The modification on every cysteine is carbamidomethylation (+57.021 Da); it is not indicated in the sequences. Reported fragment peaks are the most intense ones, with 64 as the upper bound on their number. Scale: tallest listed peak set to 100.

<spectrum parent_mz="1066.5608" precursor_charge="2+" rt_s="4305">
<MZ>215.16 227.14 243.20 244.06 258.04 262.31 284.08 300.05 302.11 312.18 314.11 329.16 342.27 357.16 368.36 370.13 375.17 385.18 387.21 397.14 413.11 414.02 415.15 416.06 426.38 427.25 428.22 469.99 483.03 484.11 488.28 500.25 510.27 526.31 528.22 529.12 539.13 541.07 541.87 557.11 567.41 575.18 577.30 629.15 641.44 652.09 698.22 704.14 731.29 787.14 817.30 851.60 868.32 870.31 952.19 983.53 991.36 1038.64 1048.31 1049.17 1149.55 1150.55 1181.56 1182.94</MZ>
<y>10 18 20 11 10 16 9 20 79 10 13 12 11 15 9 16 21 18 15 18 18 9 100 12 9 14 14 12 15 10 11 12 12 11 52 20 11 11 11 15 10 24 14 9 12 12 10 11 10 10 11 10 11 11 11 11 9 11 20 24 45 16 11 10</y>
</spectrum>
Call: DGELIIGWVTGSSIESILDK
Confidence: weak, 50%
Other contenders: DGELIIGWVTGSSIESIIDK, weak, 50%
Leucine and isoleucine cannot be told apart here.
What each peak is (best match): b3-18 284.08, b3 302.11, y3-18 357.16, y3 375.17, a4 387.21, b4-18 397.14, b4 415.15, b4 iso1 416.06, y4 488.28, a5 500.25, b5-18 510.27, b5 528.22, b5 iso1 529.12, y5 or y11^2+ 575.18, b6 641.44, b7 698.22, y7 817.30, b9 983.53, y9 991.36, y11 1149.55, y11 iso1 1150.55

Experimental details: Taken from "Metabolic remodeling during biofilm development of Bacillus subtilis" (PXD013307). Material from Bacillus subtilis subsp. subtilis NCIB 3610 = ATCC 6051 = DSM 10 was analysed. Sample details: strain: NCIB 3610; material: pellicle biofilm cells; time: 28 h. The proteins had been digested by trypsin. Fragmentation by HCD. Fragment masses are of low resolution, good to about 0.5 m/z.